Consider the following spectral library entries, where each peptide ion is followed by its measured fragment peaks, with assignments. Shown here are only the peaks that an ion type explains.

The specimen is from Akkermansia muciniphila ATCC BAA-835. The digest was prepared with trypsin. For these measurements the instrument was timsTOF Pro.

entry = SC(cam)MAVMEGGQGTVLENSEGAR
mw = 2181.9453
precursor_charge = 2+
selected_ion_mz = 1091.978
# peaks
peak 303.178 2 y3
peak 379.111 3 b3
peak 450.148 5 b4
peak 519.251 3 y5
peak 521.219 1 a5
peak 549.214 8 b5
peak 633.292 5 y6
peak 680.251 5 b6
peak 762.336 3 y7
peak 809.287 3 b7
peak 817.871 1 y16^2+
peak 866.310 2 b8
peak 875.416 5 y8
peak 923.339 1 b9
peak 974.487 1 y9
peak 1082.970 4 p-H2O^2+
peak 1733.809 1 y17
peak 2182.948 100 p
ID confidence: 99%

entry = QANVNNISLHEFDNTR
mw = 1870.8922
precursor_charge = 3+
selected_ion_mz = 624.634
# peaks
peak 297.120 10 b3-NH3
peak 390.205 6 y3
peak 442.205 8 int(NVNN)
peak 537.278 4 b10-H2O^2+
peak 537.773 5 b10-NH3^2+
peak 601.794 4 b11-H2O^2+
peak 616.309 6 y10^2+
peak 618.633 79 p-H2O^3+
peak 652.304 23 y5
peak 721.835 29 y12-NH3^2+
peak 771.369 5 y13-NH3^2+
peak 781.347 24 y6
peak 836.905 18 y14^2+
peak 863.908 4 y15-NH3^2+
peak 872.414 13 y15^2+
peak 918.404 57 y7
peak 936.487 6 b9-H2O
peak 1118.522 17 y9
peak 1345.640 30 y11
peak 1442.664 34 y12-NH3
peak 1459.686 100 y12
peak 1871.890 53 p
ID confidence: 99%